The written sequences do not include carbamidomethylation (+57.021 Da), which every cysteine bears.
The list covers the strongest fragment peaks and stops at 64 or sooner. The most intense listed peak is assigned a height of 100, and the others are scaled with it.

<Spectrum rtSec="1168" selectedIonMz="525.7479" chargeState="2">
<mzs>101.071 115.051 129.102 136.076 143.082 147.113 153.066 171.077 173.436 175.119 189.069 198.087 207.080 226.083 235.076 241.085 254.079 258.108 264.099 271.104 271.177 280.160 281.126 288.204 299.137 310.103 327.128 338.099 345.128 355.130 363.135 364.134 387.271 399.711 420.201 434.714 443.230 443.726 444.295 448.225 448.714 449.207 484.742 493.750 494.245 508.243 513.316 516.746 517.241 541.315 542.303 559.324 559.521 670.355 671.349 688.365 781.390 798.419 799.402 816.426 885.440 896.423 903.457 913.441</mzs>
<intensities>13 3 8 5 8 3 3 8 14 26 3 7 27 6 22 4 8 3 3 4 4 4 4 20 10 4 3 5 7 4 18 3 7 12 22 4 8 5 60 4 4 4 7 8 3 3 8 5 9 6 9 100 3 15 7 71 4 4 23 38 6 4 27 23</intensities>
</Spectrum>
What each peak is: {"175.119": "y1", "288.204": "y2", "387.271": "y3", "444.295": "y4", "559.324": "y5", "688.365": "y6", "816.426": "y7", "903.457": "y8", "235.076": "b2", "363.135": "b3", "271.177": "y2-NH3", "670.355": "y6-H2O", "798.419": "y7-H2O", "799.402": "y7-NH3", "399.711": "y7-H2O++", "885.440": "y8-H2O", "443.230": "y8-H2O++", "171.077": "b2-CH4SO", "299.137": "b3-CH4SO", "345.128": "b3-H2O", "207.080": "a2", "493.750": "precursor-CH4SO++", "516.746": "precursor-H2O++", "517.241": "precursor-NH3++", "258.108": "internal QE", "101.071": "imm. Q"}
Ranking:
1. M[Oxidation]SQEN[Deamidated]GVLR, 99%
Chemical formula: C41H71N13O17S; Calculated monoisotopic mass: 1049.4812 Da; Precursor mass error: +0.1 ppm; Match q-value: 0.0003; Order not shown by the fragments: none

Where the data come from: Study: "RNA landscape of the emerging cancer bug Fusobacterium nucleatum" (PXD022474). The sample under study is from Fusobacterium nucleatum subsp. nucleatum ATCC 23726. Sample details: strain: ATCC 23726. The enzyme used for digestion was trypsin. Fragment spectra were generated by HCD and measured on Orbitrap Fusion.